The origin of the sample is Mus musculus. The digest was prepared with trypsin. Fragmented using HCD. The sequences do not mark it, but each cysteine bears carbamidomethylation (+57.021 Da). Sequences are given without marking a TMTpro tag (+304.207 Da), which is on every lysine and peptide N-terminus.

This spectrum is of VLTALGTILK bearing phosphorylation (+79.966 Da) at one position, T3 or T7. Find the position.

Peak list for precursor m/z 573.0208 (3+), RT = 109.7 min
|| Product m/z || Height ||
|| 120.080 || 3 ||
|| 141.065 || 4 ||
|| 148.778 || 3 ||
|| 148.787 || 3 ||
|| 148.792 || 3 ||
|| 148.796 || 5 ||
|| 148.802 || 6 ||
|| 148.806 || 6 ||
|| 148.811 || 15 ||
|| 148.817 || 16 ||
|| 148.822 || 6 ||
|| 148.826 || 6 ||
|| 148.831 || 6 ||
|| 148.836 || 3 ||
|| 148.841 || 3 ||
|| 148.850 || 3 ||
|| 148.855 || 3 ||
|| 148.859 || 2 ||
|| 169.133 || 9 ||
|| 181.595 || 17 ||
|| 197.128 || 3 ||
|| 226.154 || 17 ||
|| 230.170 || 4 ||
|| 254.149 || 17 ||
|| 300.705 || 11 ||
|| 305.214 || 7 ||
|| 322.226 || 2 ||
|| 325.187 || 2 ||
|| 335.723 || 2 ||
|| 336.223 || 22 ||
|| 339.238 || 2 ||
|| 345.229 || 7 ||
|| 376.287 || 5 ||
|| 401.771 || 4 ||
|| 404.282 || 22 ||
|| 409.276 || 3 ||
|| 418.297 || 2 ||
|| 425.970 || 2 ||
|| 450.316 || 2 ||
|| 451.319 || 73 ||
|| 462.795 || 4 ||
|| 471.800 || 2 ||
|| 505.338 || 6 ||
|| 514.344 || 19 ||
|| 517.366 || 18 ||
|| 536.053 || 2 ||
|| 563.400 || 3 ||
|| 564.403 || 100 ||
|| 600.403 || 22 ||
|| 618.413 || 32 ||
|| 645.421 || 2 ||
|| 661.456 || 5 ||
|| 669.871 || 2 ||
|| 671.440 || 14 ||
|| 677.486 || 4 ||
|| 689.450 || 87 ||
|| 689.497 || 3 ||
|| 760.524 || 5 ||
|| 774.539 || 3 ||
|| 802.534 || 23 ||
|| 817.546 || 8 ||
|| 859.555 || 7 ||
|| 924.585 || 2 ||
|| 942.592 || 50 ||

Position of the modification: T7. Written out: VLTALGT(+79.97)ILK. The fragment evidence, b3 at 618.413, b4 at 689.450 and b5 at 802.534, agrees with T7 but not with T3.

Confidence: almost certain, 99%
Peak assignments: 305.21: tag ion, 376.29: a1, 404.28: b1, 409.28: y5-H3PO4++, 451.32: y1, 517.37: b2, 564.40: y2, 600.40: b3-H2O, 618.41: b3, 661.46: a4, 671.44: b4-H2O, 677.49: y3, 689.45: b4, 760.52: y4-H3PO4, 774.54: a5, 802.53: b5, 817.55: y5-H3PO4, 859.56: b6, 942.59: b7-H3PO4